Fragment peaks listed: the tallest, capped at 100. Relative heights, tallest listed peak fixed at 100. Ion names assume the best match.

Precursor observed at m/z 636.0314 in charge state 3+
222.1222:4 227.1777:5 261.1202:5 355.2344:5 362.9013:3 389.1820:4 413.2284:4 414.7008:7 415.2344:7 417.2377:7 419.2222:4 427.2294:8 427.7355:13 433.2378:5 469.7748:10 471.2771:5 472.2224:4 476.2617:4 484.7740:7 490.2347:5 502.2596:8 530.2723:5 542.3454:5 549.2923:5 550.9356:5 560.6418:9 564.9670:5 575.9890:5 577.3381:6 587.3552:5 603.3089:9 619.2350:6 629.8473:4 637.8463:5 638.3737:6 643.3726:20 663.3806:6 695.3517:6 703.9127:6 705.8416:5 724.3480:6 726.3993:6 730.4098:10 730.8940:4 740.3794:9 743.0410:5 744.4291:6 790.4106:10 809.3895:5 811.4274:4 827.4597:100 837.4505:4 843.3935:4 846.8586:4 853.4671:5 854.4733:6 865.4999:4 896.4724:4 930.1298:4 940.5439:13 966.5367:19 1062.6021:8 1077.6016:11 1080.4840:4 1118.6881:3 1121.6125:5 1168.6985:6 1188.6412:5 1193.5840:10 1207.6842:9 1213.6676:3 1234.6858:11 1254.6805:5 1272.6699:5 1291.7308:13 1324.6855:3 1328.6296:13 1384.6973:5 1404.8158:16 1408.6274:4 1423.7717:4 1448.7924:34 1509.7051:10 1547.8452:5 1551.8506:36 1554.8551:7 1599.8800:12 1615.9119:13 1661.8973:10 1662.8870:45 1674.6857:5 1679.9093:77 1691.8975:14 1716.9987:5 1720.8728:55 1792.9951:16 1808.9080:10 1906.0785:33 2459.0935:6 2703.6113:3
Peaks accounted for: 827.46 [y8], 1679.91 [y15], 1662.89 [y15-17], 1551.85 [y14], 1906.08 [p], 643.37 [y6], 966.54 [b8], 1404.82 [y13], 1793.00 [y16], 940.54 [y9], 1291.73 [y12], 1615.91 [y15-64], 1077.60 [y10], 730.41 [y7], 1661.90 [y15-18], 560.64 [y15^3+], 1062.60 [b9-17], 355.23 [b3], 227.18 [b2], 490.23 [internal QM[+15.9949]IT], 389.18 [internal LQM[+15.9949]]
Proposed peptide: LLQM[+15.9949]ITIHLPSPVTAQK, probability 0.99
Modified residues: oxidation on M4; Molecular formula: C86H148N22O24S; Matched intensity: 46%; Protein match: Elongation factor 2 (Eef2, P58252); Protein positions: 350-366; Measured neutral mass: 1905.072 Da; Termini: one end was not made by the enzyme; Order taken from the database: T6-I7, P12-K17

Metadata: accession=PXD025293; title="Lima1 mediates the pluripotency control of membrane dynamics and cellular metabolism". The specimen is from Mus musculus. Peptides were produced with trypsin as the protease. The mass spectrometer was timsTOF Pro. These are deconvoluted peaks, so an ion of higher charge, the precursor included, can appear at its 1+ m/z.